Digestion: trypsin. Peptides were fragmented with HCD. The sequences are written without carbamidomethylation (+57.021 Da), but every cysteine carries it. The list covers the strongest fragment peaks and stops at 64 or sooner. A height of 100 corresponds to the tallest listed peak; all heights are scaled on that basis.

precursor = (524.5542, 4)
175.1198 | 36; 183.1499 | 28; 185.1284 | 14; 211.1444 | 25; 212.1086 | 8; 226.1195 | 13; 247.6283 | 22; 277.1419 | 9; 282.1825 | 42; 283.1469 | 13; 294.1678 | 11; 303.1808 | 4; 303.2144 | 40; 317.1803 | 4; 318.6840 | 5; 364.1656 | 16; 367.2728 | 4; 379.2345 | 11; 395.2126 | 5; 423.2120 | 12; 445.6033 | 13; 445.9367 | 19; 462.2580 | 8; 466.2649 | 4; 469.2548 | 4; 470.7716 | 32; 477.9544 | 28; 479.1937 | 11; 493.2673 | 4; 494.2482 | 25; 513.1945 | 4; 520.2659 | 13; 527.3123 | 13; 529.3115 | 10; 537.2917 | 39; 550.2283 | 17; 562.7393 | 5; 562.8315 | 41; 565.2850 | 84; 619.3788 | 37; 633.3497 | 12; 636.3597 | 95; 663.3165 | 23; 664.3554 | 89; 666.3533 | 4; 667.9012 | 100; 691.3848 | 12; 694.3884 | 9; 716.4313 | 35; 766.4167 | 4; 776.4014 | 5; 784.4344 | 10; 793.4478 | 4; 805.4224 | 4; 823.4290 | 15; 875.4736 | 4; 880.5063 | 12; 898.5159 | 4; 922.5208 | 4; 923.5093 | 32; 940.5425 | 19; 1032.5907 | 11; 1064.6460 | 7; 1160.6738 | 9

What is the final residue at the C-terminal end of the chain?
R (arginine).

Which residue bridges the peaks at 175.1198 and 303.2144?
Subtraction gives 128.0946, which matches the residue mass of lysine (K) (128.0950).

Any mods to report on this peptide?
Nope.

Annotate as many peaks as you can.
- 667.90: y(12)++
- 636.36: a(6)
- 664.36: b(6)
- 565.29: b(5)
- 282.18: internal-PLA
- 562.83: y(10)++
- 303.21: y(2)
- 537.29: a(5)
- 619.38: y(11)++
- 175.12: y(1)
- 716.43: y(13)++
- 923.51: y(8)-NH3
- 470.77: y(8)++
- 183.15: internal-PL-CO
- 477.95: y(13)+++
- 494.25: b(4)
- 211.14: internal-PL
- 247.63: b(4)++
- 940.54: y(8)
- 445.94: y(12)+++ M+1
- 185.13: internal-LA
- 283.15: b(5)++
- 527.31: y(9)++
- 445.60: y(12)+++
- 423.21: b(3)
- 379.23: internal-PPLA
- 294.17: b(2)
- 529.31: y(4)
- 277.14: b(2)-NH3
- 462.26: y(8)-NH3++
- 212.11: b(3)++
- 395.21: a(3)
- 922.52: y(8)-H2O

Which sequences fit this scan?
{"RHEAAVPPLAIPSARPEKR": 0.99}

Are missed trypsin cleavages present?
2; cleavage was missed after R1 and K18.

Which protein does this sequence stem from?
Zinc finger CCCH domain-containing protein 14 (ZC3H14, Q6PJT7), residues 109 to 127.